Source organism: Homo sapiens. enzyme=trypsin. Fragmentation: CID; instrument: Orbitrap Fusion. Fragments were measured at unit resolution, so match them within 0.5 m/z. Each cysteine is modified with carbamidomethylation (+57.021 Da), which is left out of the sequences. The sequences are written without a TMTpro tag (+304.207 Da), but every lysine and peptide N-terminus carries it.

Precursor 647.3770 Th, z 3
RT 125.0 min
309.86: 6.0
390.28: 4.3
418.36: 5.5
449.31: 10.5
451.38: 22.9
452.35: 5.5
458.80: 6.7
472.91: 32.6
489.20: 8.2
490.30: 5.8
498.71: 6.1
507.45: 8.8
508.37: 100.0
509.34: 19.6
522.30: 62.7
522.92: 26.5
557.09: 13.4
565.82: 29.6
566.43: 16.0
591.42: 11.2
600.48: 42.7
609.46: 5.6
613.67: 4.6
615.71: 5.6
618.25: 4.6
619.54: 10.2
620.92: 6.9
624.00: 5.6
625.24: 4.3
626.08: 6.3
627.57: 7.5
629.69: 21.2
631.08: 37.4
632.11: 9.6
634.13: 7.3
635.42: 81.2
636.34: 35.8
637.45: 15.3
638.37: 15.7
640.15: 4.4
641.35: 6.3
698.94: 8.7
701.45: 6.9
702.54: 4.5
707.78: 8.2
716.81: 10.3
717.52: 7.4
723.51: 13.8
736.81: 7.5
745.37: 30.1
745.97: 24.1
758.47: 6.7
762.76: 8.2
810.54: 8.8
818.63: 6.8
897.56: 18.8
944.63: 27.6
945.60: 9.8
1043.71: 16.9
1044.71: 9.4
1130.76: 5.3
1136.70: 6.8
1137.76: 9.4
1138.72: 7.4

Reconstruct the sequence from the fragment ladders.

With m/z 647.3770 and charge 3+, the precursor has a neutral mass of 1939.109 Da.

For the y series, read from the C-terminus and start from water plus a proton (19.018):
y1 451.38: +432.36 = K(+304.21)
y2 508.37: +56.99 = G
y4 723.51: +215.14 = a gap that could be N + T, or Q + S
y5 810.54: +87.03 = S
y6 897.56: +87.02 = S
Subtract the last y ion from the whole peptide (MH+): 1042.56 = an unread stretch

b ions read from the N-terminal end; the starting point is a proton (1.007):
b1 418.36: +417.35 = L/I with the terminal +304.21
b ion 701.45: +283.09 = a gap that could be P + W
b ion 758.47: +57.02 = G
b ion 944.63: +186.16 = W
b ion 1043.71: +99.08 = V
b ion 1130.76: +87.05 = S

Together the steps give L<283.09>GWVSS<215.14>GK, with each open stretch written as its mass. Mass does not tell L from I, so L stands for either.

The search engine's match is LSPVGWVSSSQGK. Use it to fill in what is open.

283.09: SPV, 283.153 by calculation
215.14: SQ, 215.091 by calculation
The whole peptide comes to 1939.102 Da, against 1939.109 measured.

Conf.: 0.99
Matched peaks:
m/z 390.28: a1
m/z 418.36: b1
m/z 449.31: y6^2
m/z 451.38: y1
m/z 452.35: y1+i
m/z 472.91: b6^2
m/z 508.37: y2
m/z 509.34: y2+i
m/z 522.30: b7^2
m/z 557.09: b8-18^2
m/z 565.82: b8^2
m/z 600.48: b9-18^2
m/z 609.46: b9^2
m/z 701.45: b4
m/z 716.81: b11^2
m/z 723.51: y4
m/z 745.37: b12^2
m/z 758.47: b5
m/z 810.54: y5
m/z 897.56: y6
m/z 944.63: b6
m/z 945.60: b6+i
m/z 1043.71: b7
m/z 1044.71: b7+i
m/z 1130.76: b8